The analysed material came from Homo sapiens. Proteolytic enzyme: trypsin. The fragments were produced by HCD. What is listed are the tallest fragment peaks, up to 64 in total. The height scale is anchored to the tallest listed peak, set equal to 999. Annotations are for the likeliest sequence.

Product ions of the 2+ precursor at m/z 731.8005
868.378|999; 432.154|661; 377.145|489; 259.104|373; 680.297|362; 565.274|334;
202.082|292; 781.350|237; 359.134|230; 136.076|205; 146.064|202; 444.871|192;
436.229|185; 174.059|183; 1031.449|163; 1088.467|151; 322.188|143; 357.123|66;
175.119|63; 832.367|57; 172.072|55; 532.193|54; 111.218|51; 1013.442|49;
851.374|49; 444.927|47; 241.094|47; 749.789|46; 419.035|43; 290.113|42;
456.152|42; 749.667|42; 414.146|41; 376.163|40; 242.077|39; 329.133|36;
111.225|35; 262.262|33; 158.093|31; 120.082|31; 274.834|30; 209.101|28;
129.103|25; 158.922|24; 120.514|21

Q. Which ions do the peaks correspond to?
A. immonium F at 120.08 | immonium Y at 136.08 | a1 at 146.06 | y1-NH3 at 158.09 | int(NG) at 172.07 | b1 at 174.06 | y1 at 175.12 | int(SN) at 202.08 | int(SNG-H2O) at 241.09 | int(SNG) at 259.10 | y2 at 322.19 | b3-H2O at 357.12 | b4-H2O at 414.15 | b4 at 432.15 | y3 at 436.23 | y4 at 565.27 | y5 at 680.30 | y6 at 781.35 | y7 at 868.38 | y8-H2O at 1013.44 | y8 at 1031.45 | y9 at 1088.47

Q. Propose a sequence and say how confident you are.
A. [Acetyl]-MSNGYSTDENFR
Confidence: 99%

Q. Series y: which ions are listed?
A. y1, y2, y3, y4, y5, y6, y7, y8 and y9.

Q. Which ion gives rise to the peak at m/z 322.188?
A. Peak at m/z 322.188, assigned y2: the last 2 residues (FR), charge 1+.

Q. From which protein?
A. Interferon-induced helicase C domain-containing protein 1 (IFIH1, Q9BYX4), residues 1 to 12.